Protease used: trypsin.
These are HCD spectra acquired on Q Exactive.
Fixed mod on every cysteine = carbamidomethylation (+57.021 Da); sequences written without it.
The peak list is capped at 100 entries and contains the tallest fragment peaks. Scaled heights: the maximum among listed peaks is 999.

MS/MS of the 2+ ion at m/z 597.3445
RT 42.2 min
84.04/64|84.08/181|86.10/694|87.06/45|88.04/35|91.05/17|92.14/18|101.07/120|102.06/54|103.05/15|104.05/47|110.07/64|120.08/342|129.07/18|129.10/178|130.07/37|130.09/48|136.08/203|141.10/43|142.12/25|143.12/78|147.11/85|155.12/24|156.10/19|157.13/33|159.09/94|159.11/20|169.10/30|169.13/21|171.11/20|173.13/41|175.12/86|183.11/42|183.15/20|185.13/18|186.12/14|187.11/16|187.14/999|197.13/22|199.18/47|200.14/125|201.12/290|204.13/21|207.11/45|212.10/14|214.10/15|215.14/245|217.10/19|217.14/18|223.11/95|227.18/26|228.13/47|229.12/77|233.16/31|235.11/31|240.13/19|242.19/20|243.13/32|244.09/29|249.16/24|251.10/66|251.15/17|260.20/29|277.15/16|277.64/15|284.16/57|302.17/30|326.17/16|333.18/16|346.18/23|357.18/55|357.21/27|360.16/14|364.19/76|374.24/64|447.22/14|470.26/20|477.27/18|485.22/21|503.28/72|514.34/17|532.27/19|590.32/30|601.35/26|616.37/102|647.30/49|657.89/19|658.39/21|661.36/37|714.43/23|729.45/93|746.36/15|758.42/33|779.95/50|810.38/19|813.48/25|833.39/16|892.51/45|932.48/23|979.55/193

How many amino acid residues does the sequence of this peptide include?
Number of residues: 10.

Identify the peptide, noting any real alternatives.
TLSYLLENLK (prob. 99%)

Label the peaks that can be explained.
84.04 [E-H2O immonium] | 84.08 [K-NH3 immonium] | 86.10 [L/I immonium] | 87.06 [N immonium] | 102.06 [E immonium] | 129.10 [y1-H2O] | 130.09 [y1-NH3] | 136.08 [Y immonium] | 147.11 [y1] | 173.13 [int LS-CO] | 183.11 [int LS-H2O] | 187.14 [a2] | 197.13 [b2-H2O] | 199.18 [int LL-CO] | 200.14 [int NL-CO] | 201.12 [int LS] | 215.14 [b2] | 223.11 [int SY-CO] | 227.18 [int LL] | 228.13 [int NL] | 242.19 [y2-H2O] | 243.13 [int LE] | 244.09 [int EN] | 249.16 [int YL-CO] | 251.10 [int SY] | 260.20 [y2] | 277.15 [int YL] | 284.16 [b3-H2O] | 302.17 [b3] | 346.18 [int LSY-H2O] | 357.18 [int LEN] | 357.21 [y3-NH3] | 364.19 [int LSY] | 374.24 [y3] | 447.22 [b4-H2O] | 470.26 [int LLEN] | 477.27 [int LSYL] | 503.28 [y4] | 616.37 [y5] | 729.45 [y6] | 892.51 [y7] | 979.55 [y8]